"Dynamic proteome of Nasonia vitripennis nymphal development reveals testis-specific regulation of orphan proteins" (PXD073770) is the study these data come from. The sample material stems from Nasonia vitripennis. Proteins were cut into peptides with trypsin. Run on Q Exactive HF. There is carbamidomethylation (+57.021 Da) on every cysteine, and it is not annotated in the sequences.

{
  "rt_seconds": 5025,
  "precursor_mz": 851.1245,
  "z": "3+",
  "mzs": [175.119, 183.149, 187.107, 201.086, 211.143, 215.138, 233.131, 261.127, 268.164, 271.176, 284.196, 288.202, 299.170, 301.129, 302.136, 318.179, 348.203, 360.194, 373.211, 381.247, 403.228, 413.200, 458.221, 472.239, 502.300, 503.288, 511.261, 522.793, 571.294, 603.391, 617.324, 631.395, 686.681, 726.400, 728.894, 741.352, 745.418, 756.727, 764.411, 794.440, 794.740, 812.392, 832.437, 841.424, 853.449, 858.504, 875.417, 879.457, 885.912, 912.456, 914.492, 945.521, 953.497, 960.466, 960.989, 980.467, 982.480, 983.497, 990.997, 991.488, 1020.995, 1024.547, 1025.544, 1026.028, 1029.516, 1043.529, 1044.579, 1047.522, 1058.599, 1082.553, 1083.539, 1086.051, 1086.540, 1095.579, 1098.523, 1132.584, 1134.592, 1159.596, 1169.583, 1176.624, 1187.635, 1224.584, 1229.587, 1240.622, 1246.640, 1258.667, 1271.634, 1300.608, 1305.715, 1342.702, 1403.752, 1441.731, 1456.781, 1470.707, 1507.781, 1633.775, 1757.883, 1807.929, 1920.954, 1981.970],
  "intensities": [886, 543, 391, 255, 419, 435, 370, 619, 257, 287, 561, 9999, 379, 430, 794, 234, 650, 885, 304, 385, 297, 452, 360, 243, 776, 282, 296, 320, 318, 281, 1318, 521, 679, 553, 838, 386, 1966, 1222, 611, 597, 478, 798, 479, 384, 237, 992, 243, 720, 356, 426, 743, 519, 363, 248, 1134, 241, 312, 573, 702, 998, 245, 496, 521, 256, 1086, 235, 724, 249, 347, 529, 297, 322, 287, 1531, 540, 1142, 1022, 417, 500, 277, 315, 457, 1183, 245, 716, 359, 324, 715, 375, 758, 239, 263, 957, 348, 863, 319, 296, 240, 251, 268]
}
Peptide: GILPLHYTEAPLSDWLKDVDIR
How sure: 99%
Chemical formula: C118H183N29O34
Monoisotopic mass: 2550.3482 Da
Precursor error: +1.3 ppm
Intensity explained: 63%
Cleavages seen: 17 of 21
Ion assignments: 175.12 -> y1 | 288.20 -> y2 | 403.23 -> y3 | 502.30 -> y4 | 617.32 -> y5 | 745.42 -> y6 | 373.21 -> y6^2+ | 858.50 -> y7 | 1044.58 -> y8 | 522.79 -> y8^2+ | 1159.60 -> y9 | 1246.64 -> y10 | 1456.78 -> y12 | 728.89 -> y12^2+ | 764.41 -> y13^2+ | 1757.88 -> y15 | 879.46 -> y15^2+ | 1920.95 -> y16 | 960.99 -> y16^2+ | 1029.52 -> y17^2+ | 1086.05 -> y18^2+ | 1134.59 -> y19^2+ | 756.73 -> y19^3+ | 284.20 -> b3 | 381.25 -> b4 | 631.40 -> b6 | 1024.55 -> b9 | 1095.58 -> b10 | 1305.72 -> b12 | 1507.78 -> b14 | 1025.54 -> b18^2+ | 1132.58 -> b20^2+ | 271.18 -> y2-NH3 | 571.29 -> y9-H2O^2+ | 1342.70 -> y11-NH3 | 1021.00 -> y17-NH3^2+ | 183.15 -> int. LP-CO | 201.09 -> int. EA | 211.14 -> int. LP | 301.13 -> int. HY | 302.14 -> int. TEA | 348.20 -> int. PLH | 413.20 -> int. PLSD | 458.22 -> int. KDVD | 741.35 -> int. PLHYTE